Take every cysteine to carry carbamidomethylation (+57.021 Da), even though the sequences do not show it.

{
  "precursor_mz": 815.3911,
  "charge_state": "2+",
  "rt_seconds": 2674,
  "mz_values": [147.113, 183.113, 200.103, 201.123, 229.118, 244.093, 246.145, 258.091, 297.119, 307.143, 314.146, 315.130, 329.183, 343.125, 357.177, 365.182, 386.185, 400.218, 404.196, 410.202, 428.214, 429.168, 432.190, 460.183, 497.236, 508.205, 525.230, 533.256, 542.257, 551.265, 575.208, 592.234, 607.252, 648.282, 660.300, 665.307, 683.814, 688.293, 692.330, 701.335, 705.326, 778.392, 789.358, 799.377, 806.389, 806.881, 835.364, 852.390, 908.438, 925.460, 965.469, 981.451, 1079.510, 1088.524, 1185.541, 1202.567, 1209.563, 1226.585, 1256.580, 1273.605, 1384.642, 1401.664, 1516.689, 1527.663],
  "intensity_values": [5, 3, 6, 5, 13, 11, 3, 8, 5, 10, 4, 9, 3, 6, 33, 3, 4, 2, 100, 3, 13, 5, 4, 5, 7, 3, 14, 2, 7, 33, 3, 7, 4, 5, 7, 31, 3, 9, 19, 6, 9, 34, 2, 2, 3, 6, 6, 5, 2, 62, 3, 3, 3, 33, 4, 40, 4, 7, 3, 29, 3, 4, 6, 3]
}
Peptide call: IDQANYFLNFPCK
Est. probability: 0.99
Other contenders: none
Modified residues: only the fixed ones | Elemental formula: C75H108N18O21S | Monoisotopic mass: 1628.7657 Da | Precursor error: +1.2 ppm | Matched intensity: 86% | Neutral mass: 1628.768 Da | Order not fixed by the main ion series: none
Interpreted peaks: y1 147.113, int. QA 200.103, a2 201.123, b2 229.118, int. DQ 244.093, int. PC 258.091, y2 307.143, int. QAN 314.146, int. DQA 315.130, a3 329.183, b3 357.177, y3-H2O 386.185, a4 400.218, y3 404.196, b4-H2O 410.202, b4 428.214, b5-NH3 525.230, y4-H2O 533.256, b5 542.257, y4 551.265, y5-NH3 648.282, y5 665.307, b6-NH3 688.293, y11 2+ 701.335, b6 705.326, y6 778.392, parent-H2O 2+ 806.389, parent-NH3 2+ 806.881, b7-NH3 835.364, b7 852.390, y7-NH3 908.438, y7 925.460, b8 965.469, b9 1079.510, y8 1088.524, y9-NH3 1185.541, y9 1202.567, b10-NH3 1209.563, b10 1226.585, y10-NH3 1256.580, y10 1273.605, y11-NH3 1384.642, y11 1401.664, y12 1516.689

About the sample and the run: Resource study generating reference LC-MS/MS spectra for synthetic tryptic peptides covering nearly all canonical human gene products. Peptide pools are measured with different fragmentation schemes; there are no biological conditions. Sample details: run type: standard. Peptide fragmentation: HCD. Origin: chemical peptide synthesis.